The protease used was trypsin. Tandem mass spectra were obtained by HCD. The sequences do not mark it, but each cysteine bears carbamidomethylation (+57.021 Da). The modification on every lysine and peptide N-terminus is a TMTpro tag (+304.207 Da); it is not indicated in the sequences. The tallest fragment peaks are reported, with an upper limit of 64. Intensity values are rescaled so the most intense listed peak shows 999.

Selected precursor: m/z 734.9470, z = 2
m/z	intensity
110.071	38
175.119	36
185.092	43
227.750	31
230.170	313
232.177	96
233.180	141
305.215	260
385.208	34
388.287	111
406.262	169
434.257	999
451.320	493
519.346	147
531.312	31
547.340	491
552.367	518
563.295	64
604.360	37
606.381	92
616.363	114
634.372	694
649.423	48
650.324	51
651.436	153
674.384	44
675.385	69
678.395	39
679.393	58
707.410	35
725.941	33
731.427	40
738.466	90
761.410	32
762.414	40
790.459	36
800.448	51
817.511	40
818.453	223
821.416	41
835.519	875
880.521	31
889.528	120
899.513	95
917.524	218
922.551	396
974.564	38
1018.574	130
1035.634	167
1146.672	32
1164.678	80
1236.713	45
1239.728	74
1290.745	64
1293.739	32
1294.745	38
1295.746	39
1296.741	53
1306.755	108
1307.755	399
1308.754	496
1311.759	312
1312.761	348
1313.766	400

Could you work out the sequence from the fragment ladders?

The precursor ion at m/z 734.9470 carries charge 2+, so its neutral mass is 1467.879 Da.

y series, read from the C-terminus, starting from water plus a proton (19.018):
y1 451.320: +432.302 = K(+304.21)
y2 552.367: +101.047 = T
y3 651.436: +99.069 = V
y4 738.466: +87.030 = S
y5 835.519: +97.053 = P
y6 922.551: +87.032 = S
y7 1035.634: +113.083 = L/I
The whole peptide (MH+) lies 433.25 above the last y ion, matching E with the terminal +304.21

The b ions, taken from the N-terminus, build up from a proton (1.007):
b1 434.257: +433.250 = E with the terminal +304.21
b2 547.340: +113.083 = L/I
b3 634.372: +87.032 = S
b4 731.427: +97.055 = P
b5 818.453: +87.026 = S
b6 917.524: +99.071 = V
b7 1018.574: +101.050 = T
Last b -> MH+ - H2O (whole peptide): 432.30 = K(+304.21)

Assigned peptide EISPSVTK, theoretical mass 1467.879 Da. The ladders do not distinguish L from I.

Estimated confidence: 99%
Ion assignments:
mz,ion
451.320,y1 +K
552.367,y2 +T
651.436,y3 +V
738.466,y4 +S
835.519,y5 +P
922.551,y6 +S
1035.634,y7 +I
434.257,b1 +E
547.340,b2 +I
634.372,b3 +S
731.427,b4 +P
818.453,b5 +S
917.524,b6 +V
1018.574,b7 +T
817.511,y5-H2O
616.363,b3-H2O
800.448,b5-H2O
899.513,b6-H2O
406.262,a1
519.346,a2
606.381,a3
790.459,a5
889.528,a6
725.941,precursor-H2O++
185.092,internal SP
385.208,internal ISPS
305.215,cleaved tag